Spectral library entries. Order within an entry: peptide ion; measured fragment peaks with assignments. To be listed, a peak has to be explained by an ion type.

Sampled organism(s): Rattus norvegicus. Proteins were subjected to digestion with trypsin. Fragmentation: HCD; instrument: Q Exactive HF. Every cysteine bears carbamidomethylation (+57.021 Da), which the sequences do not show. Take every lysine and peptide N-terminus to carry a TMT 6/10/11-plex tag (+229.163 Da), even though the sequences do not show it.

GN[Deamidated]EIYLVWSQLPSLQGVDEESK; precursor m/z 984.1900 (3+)
101.072; 9 immonium Q
136.076; 6 immonium Y
159.092; 67 immonium W
167.081; 6 internal-PS-18
185.093; 6 internal-PS
216.098; 10 internal-SQ
230.171; 11 intact tag
274.120; 9 internal-WS
280.167; 9 internal-LPS-18
285.158; 3 internal-QGV
286.155; 7 internal-VW
298.179; 4 internal-LPS
373.189; 4 internal-VWS
376.276; 21 y1
402.220; 13 b2
426.235; 11 internal-SQLP
463.306; 19 y2
531.264; 5 b3
592.352; 14 y3
644.346; 15 b4
700.362; 5 y11-18^2
703.387; 4 y4-18
709.375; 17 y11^2
721.387; 20 y4
765.916; 5 y12^2
766.421; 5 y12^2 iso1
807.409; 35 b5
836.420; 35 y5
920.497; 61 b6
935.492; 9 y6
992.513; 52 y7
1019.564; 100 b7
1102.558; 7 y8-18
1103.538; 11 y8-17
1120.571; 14 y8
1205.637; 14 b8
1233.639; 5 y9
1274.655; 5 b9-18
1292.668; 7 b9
1320.703; 7 y10
1399.718; 6 y11-18
1402.719; 6 b10-18
1417.739; 91 y11
1530.808; 6 y12
1533.810; 23 b11
1812.951; 4 b14-18
Confidence in the match: firm, 98%